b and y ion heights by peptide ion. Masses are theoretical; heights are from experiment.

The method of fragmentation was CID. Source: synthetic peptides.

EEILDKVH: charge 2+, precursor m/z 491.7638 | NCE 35
<peaks>
* mz 156.077 intensity 42 = y1
* mz 255.145 intensity 11 = y2
* mz 259.092 intensity 45 = b2
* mz 306.179 intensity 6 = y5 2+
* mz 362.721 intensity 62 = y6 2+
* mz 364.695 intensity 2 = b6 2+
* mz 372.177 intensity 30 = b3
* mz 383.240 intensity 60 = y3
* mz 414.229 intensity 3 = b7 2+
* mz 427.243 intensity 20 = y7 2+
* mz 485.261 intensity 9 = b4
* mz 498.267 intensity 55 = y4
* mz 600.288 intensity 13 = b5
* mz 611.351 intensity 100 = y5
* mz 724.435 intensity 66 = y6
* mz 728.383 intensity 6 = b6
* mz 827.451 intensity 40 = b7
* mz 853.478 intensity 3 = y7
</peaks>

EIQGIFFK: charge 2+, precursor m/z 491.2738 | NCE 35
<peaks>
* mz 243.134 intensity 3 = b2
* mz 294.181 intensity 6 = y2
* mz 370.211 intensity 10 = y6 2+
* mz 371.193 intensity 2 = b3
* mz 441.250 intensity 100 = y3
* mz 541.298 intensity 1 = b5
* mz 554.334 intensity 2 = y4
* mz 611.355 intensity 27 = y5
* mz 739.414 intensity 11 = y6
</peaks>

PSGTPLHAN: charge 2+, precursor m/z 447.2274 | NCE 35
<peaks>
* mz 133.061 intensity 2 = y1
* mz 185.092 intensity 30 = b2
* mz 204.098 intensity 13 = y2
* mz 242.114 intensity 6 = b3
* mz 276.150 intensity 2 = y5 2+
* mz 326.674 intensity 5 = y6 2+
* mz 341.157 intensity 22 = y3
* mz 343.161 intensity 50 = b4
* mz 345.682 intensity 85 = b7 2+
* mz 355.185 intensity 2 = y7 2+
* mz 381.201 intensity 79 = b8 2+
* mz 398.701 intensity 2 = y8 2+
* mz 440.214 intensity 4 = b5
* mz 454.241 intensity 2 = y4
* mz 551.294 intensity 100 = y5
* mz 553.298 intensity 18 = b6
* mz 652.341 intensity 9 = y6
* mz 690.357 intensity 25 = b7
* mz 709.363 intensity 79 = y7
* mz 761.394 intensity 6 = b8
* mz 796.395 intensity 63 = y8
</peaks>

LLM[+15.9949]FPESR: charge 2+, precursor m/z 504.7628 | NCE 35
<peaks>
* mz 227.175 intensity 19 = b2
* mz 244.627 intensity 1 = y4 2+
* mz 262.151 intensity 12 = y2
* mz 374.211 intensity 34 = b3
* mz 391.679 intensity 72 = y6 2+
* mz 448.221 intensity 27 = y7 2+
* mz 488.246 intensity 71 = y4
* mz 521.279 intensity 15 = b4
* mz 618.332 intensity 3 = b5
* mz 635.315 intensity 99 = y5
* mz 747.375 intensity 8 = b6
* mz 782.350 intensity 100 = y6
* mz 895.434 intensity 3 = y7
</peaks>

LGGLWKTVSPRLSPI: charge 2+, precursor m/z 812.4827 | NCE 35
<peaks>
* mz 229.155 intensity 4 = y2
* mz 341.218 intensity 8 = b4
* mz 385.232 intensity 2 = y7 2+
* mz 428.258 intensity 6 = b8 2+
* mz 429.271 intensity 4 = y4
* mz 434.766 intensity 4 = y8 2+
* mz 471.774 intensity 2 = b9 2+
* mz 485.290 intensity 2 = y9 2+
* mz 527.298 intensity 33 = b5
* mz 549.338 intensity 10 = y10 2+
* mz 585.372 intensity 6 = y5
* mz 598.351 intensity 10 = b11 2+
* mz 642.377 intensity 27 = y11 2+
* mz 654.893 intensity 10 = b12 2+
* mz 655.393 intensity 8 = b6
* mz 682.425 intensity 53 = y6
* mz 698.409 intensity 18 = b13 2+
* mz 698.919 intensity 43 = y12 2+
* mz 727.430 intensity 6 = y13 2+
* mz 746.935 intensity 49 = b14 2+
* mz 755.941 intensity 41 = y14 2+
* mz 756.440 intensity 33 = b7
* mz 769.457 intensity 51 = y7
* mz 855.509 intensity 18 = b8
* mz 868.525 intensity 37 = y8
* mz 942.541 intensity 6 = b9
* mz 969.573 intensity 100 = y9
* mz 1097.668 intensity 41 = y10
* mz 1283.747 intensity 14 = y11
* mz 1395.811 intensity 4 = b13
* mz 1396.831 intensity 4 = y12
</peaks>

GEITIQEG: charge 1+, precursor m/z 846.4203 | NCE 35
<peaks>
* mz 300.155 intensity 5 = b3
* mz 333.140 intensity 21 = y3
* mz 401.203 intensity 8 = b4
* mz 446.225 intensity 7 = y4
* mz 514.287 intensity 39 = b5
* mz 547.272 intensity 14 = y5
* mz 642.346 intensity 35 = b6
* mz 660.356 intensity 11 = y6
* mz 771.388 intensity 100 = b7
</peaks>

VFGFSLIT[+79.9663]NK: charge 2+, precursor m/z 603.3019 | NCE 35
<peaks>
* mz 247.144 intensity 30 = b2
* mz 261.156 intensity 5 = y2
* mz 304.166 intensity 14 = b3
* mz 442.170 intensity 24 = y3
* mz 451.234 intensity 13 = b4
* mz 480.234 intensity 5 = y8 2+
* mz 538.266 intensity 4 = b5
* mz 651.350 intensity 12 = b6
* mz 668.338 intensity 11 = y5
* mz 755.370 intensity 50 = y6
* mz 764.434 intensity 21 = b7
* mz 902.438 intensity 10 = y7
* mz 945.448 intensity 2 = b8
* mz 959.460 intensity 100 = y8
* mz 1059.491 intensity 2 = b9
* mz 1106.528 intensity 4 = y9
</peaks>